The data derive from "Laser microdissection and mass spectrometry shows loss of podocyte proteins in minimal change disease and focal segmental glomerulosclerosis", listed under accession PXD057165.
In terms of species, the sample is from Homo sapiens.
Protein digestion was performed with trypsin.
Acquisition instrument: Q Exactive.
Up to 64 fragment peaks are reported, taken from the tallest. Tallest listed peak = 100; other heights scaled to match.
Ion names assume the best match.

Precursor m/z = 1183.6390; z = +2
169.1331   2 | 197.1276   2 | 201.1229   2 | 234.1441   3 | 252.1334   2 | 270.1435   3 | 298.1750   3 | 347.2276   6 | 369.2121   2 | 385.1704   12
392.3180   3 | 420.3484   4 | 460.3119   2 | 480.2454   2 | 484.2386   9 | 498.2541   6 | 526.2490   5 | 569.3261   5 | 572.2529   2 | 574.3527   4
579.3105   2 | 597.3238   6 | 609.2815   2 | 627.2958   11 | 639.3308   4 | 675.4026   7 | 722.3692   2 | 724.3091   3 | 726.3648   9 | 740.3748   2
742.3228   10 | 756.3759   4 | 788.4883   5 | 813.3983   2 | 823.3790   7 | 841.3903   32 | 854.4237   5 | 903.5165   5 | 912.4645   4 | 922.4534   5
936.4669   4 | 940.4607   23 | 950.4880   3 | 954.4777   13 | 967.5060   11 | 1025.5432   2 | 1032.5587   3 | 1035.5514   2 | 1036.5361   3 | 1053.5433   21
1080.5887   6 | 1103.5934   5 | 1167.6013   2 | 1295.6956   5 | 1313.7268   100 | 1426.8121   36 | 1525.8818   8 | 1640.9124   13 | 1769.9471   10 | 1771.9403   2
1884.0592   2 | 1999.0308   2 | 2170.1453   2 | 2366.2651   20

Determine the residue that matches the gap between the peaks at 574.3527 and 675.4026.
The residue mass of threonine (T) is 101.0477, which matches the gap of 101.0499.

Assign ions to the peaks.
234.14 [y2 +SK] | 347.23 [y3 +L] | 460.31 [y4 +I] | 574.35 [y5 +N] | 675.40 [y6 +T] | 788.49 [y7 +I] | 903.52 [y8 +D] | 1032.56 [y9 +E] | 1103.59 [y10 +A] | 1313.73 [y12 +PL] | 1426.81 [y13 +L] | 1525.88 [y14 +V] | 1640.91 [y15 +D] | 1769.95 [y16 +E] | 2170.15 [y20] | 197.13 [b2 +VP] | 298.18 [b3 +T] | 369.21 [b4 +A] | 484.24 [b5 +D] | 597.32 [b6 +L] | 726.36 [b7 +E] | 841.39 [b8 +D] | 940.46 [b9 +V] | 1053.54 [b10 +L] | 579.31 [b6-H2O] | 823.38 [b8-H2O] | 922.45 [b9-H2O] | 169.13 [a2] | 569.33 [a6] | 813.40 [a8] | 912.46 [a9] | 1025.54 [a10] | 2366.27 [precursor] | 201.12 [internal LS] | 252.13 [internal PTA-H2O] | 270.14 [internal PTA] | 385.17 [internal PTAD] | 498.25 [internal PTADL] | 526.25 [internal PLAED] | 627.30 [internal PTADLE] | 639.33 [internal PLAEDI]

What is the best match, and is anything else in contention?
VPTADLEDVLPLAEDITNILSK - high

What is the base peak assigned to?
m/z: 1313.7268 | Ion: y12 | Description: the last 12 residues (PLAEDITNILSK), charge 1+

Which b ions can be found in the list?
b2, b3, b4, b5, b6, b7, b8, b9 and b10.

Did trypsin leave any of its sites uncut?
No, none.

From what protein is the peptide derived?
Vitamin D-binding protein (GC, P02774), residues 243 to 264.